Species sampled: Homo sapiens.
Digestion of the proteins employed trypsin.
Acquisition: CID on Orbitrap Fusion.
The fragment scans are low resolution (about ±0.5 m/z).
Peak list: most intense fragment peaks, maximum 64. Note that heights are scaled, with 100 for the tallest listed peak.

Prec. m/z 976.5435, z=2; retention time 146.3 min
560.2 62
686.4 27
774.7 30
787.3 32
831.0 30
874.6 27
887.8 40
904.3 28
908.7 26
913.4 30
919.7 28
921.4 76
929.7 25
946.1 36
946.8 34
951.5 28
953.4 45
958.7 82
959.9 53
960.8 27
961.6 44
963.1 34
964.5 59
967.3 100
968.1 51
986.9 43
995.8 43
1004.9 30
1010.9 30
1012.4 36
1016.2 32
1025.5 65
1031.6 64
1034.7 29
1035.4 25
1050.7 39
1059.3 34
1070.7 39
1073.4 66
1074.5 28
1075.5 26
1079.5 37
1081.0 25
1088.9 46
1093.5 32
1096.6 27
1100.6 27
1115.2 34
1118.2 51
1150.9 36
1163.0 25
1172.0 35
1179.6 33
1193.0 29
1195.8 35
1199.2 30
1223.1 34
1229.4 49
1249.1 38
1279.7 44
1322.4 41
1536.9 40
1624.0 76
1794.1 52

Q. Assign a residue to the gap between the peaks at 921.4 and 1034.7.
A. The separation is 113.3, consistent with leucine or isoleucine (L/I) at residue mass 113.1.

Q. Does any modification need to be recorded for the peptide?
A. Yes; a TMT 6/10/11-plex tag on the N-terminus.

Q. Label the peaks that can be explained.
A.
921.4 → y8+
1034.7 → y9+
1279.7 → y11+
1536.9 → y14+
1624.0 → y15+
560.2 → b4+
787.3 → b6+
1031.6 → b8+
1100.6 → b9-H2O+
967.3 → parent-H2O++

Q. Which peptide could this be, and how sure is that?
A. [TMT6plex]-VSGSINMLSLTQGLFR
Probability: 99%

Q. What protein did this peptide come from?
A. Small ribosomal subunit protein uS5m (MRPS5, P82675), residues 336 to 351.

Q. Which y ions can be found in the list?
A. y8, y9, y11, y14 and y15.

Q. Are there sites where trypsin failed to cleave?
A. No site was missed.

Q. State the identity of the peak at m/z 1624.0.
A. The ion y15+ gives the peak at m/z 1624.0; it corresponds to the last 15 residues (SGSINMLSLTQGLFR), charge 1+.